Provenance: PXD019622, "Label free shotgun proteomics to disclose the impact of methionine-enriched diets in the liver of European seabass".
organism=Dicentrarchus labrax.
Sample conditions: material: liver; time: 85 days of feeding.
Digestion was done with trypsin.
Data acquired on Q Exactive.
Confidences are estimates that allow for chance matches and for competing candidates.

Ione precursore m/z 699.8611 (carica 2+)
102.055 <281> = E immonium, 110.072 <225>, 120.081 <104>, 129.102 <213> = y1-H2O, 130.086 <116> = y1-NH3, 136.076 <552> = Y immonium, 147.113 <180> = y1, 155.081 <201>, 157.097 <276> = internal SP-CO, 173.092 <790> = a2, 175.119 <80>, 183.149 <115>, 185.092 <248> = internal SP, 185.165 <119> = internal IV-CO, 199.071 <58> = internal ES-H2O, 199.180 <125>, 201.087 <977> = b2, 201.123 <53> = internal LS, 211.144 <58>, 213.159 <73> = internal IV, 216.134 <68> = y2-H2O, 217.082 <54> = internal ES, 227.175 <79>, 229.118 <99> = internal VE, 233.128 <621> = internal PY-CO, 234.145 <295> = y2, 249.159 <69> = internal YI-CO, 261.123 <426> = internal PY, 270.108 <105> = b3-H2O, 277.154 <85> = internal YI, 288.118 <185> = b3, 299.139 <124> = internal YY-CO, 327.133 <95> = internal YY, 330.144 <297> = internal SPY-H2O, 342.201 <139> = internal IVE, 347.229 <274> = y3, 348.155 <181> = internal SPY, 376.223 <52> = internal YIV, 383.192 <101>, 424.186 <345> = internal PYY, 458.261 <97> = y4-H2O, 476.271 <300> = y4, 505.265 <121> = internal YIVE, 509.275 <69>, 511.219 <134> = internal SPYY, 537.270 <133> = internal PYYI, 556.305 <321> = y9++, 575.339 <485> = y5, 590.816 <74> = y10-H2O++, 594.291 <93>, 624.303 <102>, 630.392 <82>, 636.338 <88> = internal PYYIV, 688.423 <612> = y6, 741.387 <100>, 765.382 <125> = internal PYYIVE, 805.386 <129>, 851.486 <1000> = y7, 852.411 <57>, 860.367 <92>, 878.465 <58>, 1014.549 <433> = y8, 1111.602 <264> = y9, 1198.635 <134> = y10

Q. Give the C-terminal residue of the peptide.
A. That is lysine (K).

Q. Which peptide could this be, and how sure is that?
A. AESPYYIVELSK
Confidence in the match: 99%

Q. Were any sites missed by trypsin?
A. Zero missed sites.

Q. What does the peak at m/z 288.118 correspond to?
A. The signal at m/z 288.118 corresponds to b3, namely the first 3 residues (AES), charge 1+.

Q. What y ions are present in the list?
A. y1, y2, y3, y4, y5, y6, y7, y8, y9 and y10.

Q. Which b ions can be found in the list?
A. b2 and b3.